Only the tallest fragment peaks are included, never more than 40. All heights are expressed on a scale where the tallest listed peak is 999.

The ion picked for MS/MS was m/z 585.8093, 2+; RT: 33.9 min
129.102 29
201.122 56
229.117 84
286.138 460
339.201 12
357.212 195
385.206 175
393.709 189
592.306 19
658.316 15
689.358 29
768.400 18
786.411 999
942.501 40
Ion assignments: 592.31 [y6], 689.36 [y7 +P], 786.41 [y8 +P], 393.71 [y8++], 942.50 [y10 +GV], 229.12 [b2 +DL], 286.14 [b3 +G], 385.21 [b4 +V], 129.10 [y1-H2O], 201.12 [a2], 357.21 [a4]
First choice: DLGVPPGPAYGK
Match confidence: 90%
Mods: none
Chemical formula: C54H83N13O16
Monoisotopic mass: 1169.6081 Da
Mass error: -3.4 ppm
Explained intensity: 98%

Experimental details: Sample details: run type: standard. The technique used to fragment the peptides was HCD. Sample: chemically synthesised peptides.